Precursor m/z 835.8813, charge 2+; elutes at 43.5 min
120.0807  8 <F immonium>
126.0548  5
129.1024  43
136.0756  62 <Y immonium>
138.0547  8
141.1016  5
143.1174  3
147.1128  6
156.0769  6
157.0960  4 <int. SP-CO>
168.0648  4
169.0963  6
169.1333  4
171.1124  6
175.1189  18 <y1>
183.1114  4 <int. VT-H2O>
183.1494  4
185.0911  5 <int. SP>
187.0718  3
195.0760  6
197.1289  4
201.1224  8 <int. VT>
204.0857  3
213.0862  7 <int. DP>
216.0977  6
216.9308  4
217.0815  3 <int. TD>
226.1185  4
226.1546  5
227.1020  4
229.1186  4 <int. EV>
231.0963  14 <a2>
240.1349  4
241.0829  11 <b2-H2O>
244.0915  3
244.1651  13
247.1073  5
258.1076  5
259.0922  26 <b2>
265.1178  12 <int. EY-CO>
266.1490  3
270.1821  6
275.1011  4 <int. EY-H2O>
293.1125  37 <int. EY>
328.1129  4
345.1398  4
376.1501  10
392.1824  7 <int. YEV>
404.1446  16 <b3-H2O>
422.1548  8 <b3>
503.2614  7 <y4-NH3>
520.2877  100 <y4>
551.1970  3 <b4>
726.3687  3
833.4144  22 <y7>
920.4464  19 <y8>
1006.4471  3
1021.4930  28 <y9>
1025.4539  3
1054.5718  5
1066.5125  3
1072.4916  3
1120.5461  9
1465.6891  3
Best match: EEYEVTSPTDPTFR
Reliability: very high, 99%
PTMs: none | Monoisotopic mass: 1669.7471 Da | Error: +0.5 ppm | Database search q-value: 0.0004

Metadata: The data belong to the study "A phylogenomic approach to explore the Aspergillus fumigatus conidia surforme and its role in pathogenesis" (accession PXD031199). Sample conditions: material: conidial surface peptides (trypsin shaving); medium: potato dextrose agar. Digest: trypsin. Measurements were performed with Q Exactive HF as the instrument.